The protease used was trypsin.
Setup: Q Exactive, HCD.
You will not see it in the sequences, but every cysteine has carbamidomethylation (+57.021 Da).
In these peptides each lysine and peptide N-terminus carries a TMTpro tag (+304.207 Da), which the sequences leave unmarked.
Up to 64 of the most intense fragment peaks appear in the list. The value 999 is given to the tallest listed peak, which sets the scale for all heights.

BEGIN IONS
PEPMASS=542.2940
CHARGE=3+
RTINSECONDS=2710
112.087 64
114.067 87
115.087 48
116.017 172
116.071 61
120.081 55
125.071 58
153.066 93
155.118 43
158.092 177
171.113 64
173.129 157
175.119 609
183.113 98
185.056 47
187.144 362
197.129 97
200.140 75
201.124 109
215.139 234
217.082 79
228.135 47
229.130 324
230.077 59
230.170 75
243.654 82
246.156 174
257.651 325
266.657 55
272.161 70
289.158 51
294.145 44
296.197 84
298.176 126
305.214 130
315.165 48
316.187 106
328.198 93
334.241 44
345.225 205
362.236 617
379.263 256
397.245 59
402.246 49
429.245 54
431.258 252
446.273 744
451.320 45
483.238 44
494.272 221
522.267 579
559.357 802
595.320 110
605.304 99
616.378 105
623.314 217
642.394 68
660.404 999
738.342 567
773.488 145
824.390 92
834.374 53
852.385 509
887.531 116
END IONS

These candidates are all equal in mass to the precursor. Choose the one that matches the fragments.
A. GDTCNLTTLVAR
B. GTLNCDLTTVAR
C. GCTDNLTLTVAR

The answer is GCTDNLTLTVAR, option C. In terms of matched b and y ions, the counts are 10 for A, 6 for B and 13 for C.

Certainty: firm, 99%
Ion assignments: 112.087 Imm-R-17 | 158.092 y1-17 | 171.113 VA internal | 173.129 TV-28 internal | 175.119 y1 | 183.113 TV-18 internal | 187.144 LT-28 internal | 197.129 LT-18 internal | 200.140 NL-28 internal | 201.124 TV internal | 215.139 LT internal | 217.082 TD internal | 228.135 NL internal | 229.130 y2-17 | 230.077 DN internal | 246.156 y2 | 272.161 TVA internal | 298.176 TLT-18 internal | 305.214 intact tag | 316.187 TLT internal | 328.198 y3-17 | 334.241 a1 | 345.225 y3 | 362.236 b1 | 429.245 y4-17 | 446.273 y4 | 494.272 a2 | 522.267 b2 | 559.357 y5 | 595.320 a3 | 605.304 b3-18 | 623.314 b3 | 642.394 y6-18 | 660.404 y6 | 738.342 b4 | 773.488 y7 | 824.390 a5 | 834.374 b5-18 | 852.385 b5 | 887.531 y8